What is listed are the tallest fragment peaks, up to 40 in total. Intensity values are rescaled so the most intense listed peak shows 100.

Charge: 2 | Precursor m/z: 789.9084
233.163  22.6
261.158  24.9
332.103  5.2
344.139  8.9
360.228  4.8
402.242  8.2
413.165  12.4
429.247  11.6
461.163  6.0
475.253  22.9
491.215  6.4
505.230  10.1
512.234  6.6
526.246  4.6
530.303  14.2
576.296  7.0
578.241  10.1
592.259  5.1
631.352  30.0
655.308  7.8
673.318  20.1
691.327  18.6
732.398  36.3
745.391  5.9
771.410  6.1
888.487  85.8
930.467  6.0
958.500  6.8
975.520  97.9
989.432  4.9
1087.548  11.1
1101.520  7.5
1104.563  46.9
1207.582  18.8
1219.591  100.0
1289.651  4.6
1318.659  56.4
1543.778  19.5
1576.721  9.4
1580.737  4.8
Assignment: FLVDESVGTTQNLR
Assignment confidence: 99%
Other possibilities: -
Modified residues: none
Formula: C68H111N19O24
Theoretical neutral mass: 1577.8049 Da
Bonds covered: 9 of 13
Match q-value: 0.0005
Species: Mus musculus
Termini: one end was not made by the enzyme
Order not fixed by the main ion series: F1-L2, V7-G8, N12-R14
Fragment annotation: 233.163 a2 | 261.158 b2 | 360.228 b3 | 402.242 y3 | 475.253 b4 | 530.303 y4 | 631.352 y5 | 673.318 b6-18 | 691.327 b6 | 732.398 y6 | 771.410 y7-18 | 888.487 y8 | 958.500 y9-17 | 975.520 y9 | 1104.563 y10 | 1219.591 y11 | 1318.659 y12

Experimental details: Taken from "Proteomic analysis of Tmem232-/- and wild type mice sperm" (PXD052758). The sample originates from Mus musculus. Experimental condition: material: sperm from caudal epididymis; time: 8 weeks old; multiplexed genotypes: Tmem232 knockout and wild type. The proteins had been digested by trypsin. The instrument was timsTOF Pro. Where isotope peaks gave a fragment's charge, it was converted to its singly charged m/z.